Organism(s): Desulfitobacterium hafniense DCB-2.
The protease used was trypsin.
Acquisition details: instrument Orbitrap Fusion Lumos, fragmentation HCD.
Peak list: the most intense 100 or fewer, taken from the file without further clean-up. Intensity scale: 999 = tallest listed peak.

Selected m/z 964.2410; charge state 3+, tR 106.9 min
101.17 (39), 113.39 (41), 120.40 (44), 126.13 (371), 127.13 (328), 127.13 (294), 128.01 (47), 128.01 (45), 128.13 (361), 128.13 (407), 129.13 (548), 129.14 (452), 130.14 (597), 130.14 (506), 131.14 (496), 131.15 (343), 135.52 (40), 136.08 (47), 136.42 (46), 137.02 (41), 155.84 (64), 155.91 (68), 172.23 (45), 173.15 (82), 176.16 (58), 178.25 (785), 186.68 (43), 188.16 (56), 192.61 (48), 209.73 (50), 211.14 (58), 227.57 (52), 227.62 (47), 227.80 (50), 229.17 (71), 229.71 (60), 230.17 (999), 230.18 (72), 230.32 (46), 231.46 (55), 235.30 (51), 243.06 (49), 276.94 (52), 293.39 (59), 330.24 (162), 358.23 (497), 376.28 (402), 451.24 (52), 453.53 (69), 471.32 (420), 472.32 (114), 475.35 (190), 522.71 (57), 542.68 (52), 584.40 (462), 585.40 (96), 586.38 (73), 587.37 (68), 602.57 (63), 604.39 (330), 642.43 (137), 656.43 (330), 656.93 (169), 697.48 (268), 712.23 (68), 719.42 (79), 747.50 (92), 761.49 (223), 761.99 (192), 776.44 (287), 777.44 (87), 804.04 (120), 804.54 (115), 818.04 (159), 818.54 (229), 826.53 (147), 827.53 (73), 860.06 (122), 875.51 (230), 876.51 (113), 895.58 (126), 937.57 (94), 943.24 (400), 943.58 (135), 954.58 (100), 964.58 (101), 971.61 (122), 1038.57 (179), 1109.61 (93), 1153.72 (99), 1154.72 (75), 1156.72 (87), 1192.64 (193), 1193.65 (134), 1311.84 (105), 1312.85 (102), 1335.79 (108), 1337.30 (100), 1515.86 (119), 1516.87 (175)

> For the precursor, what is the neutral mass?
Evaluating 3 × (m/z − 1.00728) gives 2889.701 Da.

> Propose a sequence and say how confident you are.
(+229.16)-QLLIEQK(+229.16)PLLM(+15.99)AYVGDEVK(+229.16)
Confidence: firm

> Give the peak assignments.
  376.28 y1 +K(+229.16)
  475.35 y2 +V
  604.39 y3 +E
  719.42 y4 +D
  776.44 y5 +G
  875.51 y6 +V
  1038.57 y7 +Y
  1109.61 y8 +A
  358.23 b1 +(+229.16)-Q
  471.32 b2 +L
  584.40 b3 +L
  697.48 b4 +I
  826.53 b5 +E
  954.58 b6 +Q
  1311.84 b7 +K(+229.16)
  656.43 b7 2+
  761.49 b9 2+ +PL
  818.04 b10 2+ +L
  586.38 y3-H2O
  1192.64 y9-CH4SO
  1515.86 y12-CH4SO
  937.57 b6-NH3
  330.24 a1
  211.14 int(PL)
  136.08 immonium Y
  230.17 whole tag
  126.13 tag reporter
  127.13 tag reporter
  127.13 tag reporter
  128.13 tag reporter
  128.13 tag reporter
  129.13 tag reporter
  129.14 tag reporter
  130.14 tag reporter
  130.14 tag reporter
  131.14 tag reporter
  131.15 tag reporter
  472.32 b2 isotope
  585.40 b3 isotope
  656.93 b7 2+ isotope
  761.99 b9 2+ isotope
  777.44 y5 isotope
  818.54 b10 2+ isotope
  827.53 b5 isotope
  876.51 y6 isotope
  1193.65 y9-CH4SO isotope
  1312.85 b7 isotope
  1516.87 y12-CH4SO isotope